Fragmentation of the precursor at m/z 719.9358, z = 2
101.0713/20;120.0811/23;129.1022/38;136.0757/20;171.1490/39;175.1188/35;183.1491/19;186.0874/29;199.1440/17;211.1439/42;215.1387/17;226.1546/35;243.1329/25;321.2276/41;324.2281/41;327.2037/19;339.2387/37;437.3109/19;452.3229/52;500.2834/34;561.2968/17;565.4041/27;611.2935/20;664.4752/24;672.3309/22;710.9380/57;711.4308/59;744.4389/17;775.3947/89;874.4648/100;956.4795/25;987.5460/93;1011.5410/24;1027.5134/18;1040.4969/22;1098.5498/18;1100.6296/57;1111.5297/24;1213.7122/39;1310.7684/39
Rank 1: KPLIIVGAETLER (prob. 0.99)
Mods: none
Formula: C65H115N17O19
Calculated mass: 1437.8555 Da
Precursor error: +1.1 ppm
Source protein: NADH-ubiquinone oxidoreductase 75 kDa subunit, mitochondrial (PSYICH_LOCUS8781, A0A9P0D0V9)
Matched peaks:
  175.1188 y1
  183.1491 int PL-CO
  211.1439 int PL
  215.1387 int TL
  226.1546 b2
  243.1329 int LE
  321.2276 b3-H2O
  324.2281 b6-NH3++
  339.2387 b3
  437.3109 int PLII
  452.3229 b4
  500.2834 y4-H2O
  565.4041 b5
  664.4752 b6
  775.3947 y7
  874.4648 y8
  987.5460 y9
  1100.6296 y10
  1213.7122 y11
  1310.7684 y12

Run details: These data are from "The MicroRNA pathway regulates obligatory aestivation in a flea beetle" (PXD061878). The sample originates from Psylliodes chrysocephalus. Conditions of this sample: material: whole body, adult females (pool of 4). Protease for the digest: trypsin. How were the spectra acquired? On Q Exactive, using HCD.